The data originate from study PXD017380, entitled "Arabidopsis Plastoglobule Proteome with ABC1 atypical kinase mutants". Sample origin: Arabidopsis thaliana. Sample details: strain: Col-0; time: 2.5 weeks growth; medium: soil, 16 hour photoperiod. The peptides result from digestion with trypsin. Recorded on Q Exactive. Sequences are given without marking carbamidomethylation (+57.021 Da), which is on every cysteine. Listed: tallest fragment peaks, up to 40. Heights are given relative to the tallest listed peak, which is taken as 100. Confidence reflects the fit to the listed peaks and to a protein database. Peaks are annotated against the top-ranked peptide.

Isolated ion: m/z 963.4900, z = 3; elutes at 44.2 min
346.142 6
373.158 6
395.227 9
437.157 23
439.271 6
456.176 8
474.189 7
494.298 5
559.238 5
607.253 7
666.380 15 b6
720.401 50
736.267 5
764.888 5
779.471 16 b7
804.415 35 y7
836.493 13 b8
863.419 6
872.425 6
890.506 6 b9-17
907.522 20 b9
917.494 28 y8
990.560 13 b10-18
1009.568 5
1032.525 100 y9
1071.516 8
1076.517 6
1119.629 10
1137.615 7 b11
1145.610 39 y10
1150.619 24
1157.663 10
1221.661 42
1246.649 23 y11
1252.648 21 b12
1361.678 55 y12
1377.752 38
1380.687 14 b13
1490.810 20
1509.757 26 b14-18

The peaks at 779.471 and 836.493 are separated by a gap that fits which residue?
The gap is 57.022, which matches glycine (G), residue mass 57.021.

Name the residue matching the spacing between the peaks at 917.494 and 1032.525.
The observed gap, 115.031, agrees with the residue mass of aspartate (D), 115.027.

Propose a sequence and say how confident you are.
IPVIENLGATEDQFDTIDLSDNEIVK, probability 99%

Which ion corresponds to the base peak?
mz=1032.525; ion=y9; description=the last 9 residues (DLSDNEIVK), charge 1+

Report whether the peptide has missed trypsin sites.
The peptide contains none.

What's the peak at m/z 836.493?
m/z 836.493, ion b8, the first 8 residues (IPVIENLG), charge 1+.

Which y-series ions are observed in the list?
y7, y8, y9, y10, y11 and y12.